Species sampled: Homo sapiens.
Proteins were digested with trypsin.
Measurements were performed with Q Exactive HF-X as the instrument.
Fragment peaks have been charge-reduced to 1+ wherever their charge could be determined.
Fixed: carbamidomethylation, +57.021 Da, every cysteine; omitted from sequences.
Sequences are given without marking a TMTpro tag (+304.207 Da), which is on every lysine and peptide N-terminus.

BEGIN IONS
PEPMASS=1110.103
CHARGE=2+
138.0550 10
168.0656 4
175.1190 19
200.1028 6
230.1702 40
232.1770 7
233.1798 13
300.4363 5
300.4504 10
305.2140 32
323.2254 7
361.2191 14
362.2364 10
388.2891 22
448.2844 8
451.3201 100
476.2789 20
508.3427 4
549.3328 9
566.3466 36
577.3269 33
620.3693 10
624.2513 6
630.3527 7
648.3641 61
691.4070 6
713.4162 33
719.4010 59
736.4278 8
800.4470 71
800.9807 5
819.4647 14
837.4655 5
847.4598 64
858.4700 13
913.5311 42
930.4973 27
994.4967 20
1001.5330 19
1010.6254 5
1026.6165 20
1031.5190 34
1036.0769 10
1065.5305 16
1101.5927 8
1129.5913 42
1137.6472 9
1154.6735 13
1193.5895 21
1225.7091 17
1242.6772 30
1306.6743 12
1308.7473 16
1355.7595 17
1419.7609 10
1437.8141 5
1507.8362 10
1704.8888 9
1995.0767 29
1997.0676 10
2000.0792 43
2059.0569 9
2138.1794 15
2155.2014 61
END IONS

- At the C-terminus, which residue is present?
  That is lysine (K).

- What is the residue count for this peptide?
  Residue count: 15.

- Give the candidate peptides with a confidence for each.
  GNTAAQM[+15.9949]AQILSFN[+0.9840]K, probability 99%

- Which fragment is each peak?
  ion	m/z
y1	451.3201
y2	566.3466
y3	713.4162
y4	800.4470
y5	913.5311
y6	1026.6165
y7	1154.6735
y8	1225.7091
b1	362.2364
b2	476.2789
b3	577.3269
b4	648.3641
b5	719.4010
b6	847.4598
b7	994.4967
b8	1065.5305
b9	1193.5895
b10	1306.6743
b11	1419.7609
y7-NH3	1137.6472
y9-CH4SO	1308.7473
y11-CH4SO	1507.8362
b4-H2O	630.3527
b7-CH4SO	930.4973
b8-CH4SO	1001.5330
b9-CH4SO	1129.5913
b10-CH4SO	1242.6772
b11-CH4SO	1355.7595
b14-CH4SO	1704.8888
a2	448.2844
a3	549.3328
a4	620.3693
a5	691.4070
a6	819.4647
precursor-NH3++	1101.5927
internal AQ	200.1028
cleaved tag	305.2140

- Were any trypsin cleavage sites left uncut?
  Missed sites: 0.

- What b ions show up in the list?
  b1, b2, b3, b4, b5, b6, b7, b8, b9, b10 and b11.

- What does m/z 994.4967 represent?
  Peak at m/z 994.4967, assigned b7: the first 7 residues (GNTAAQM), charge 1+.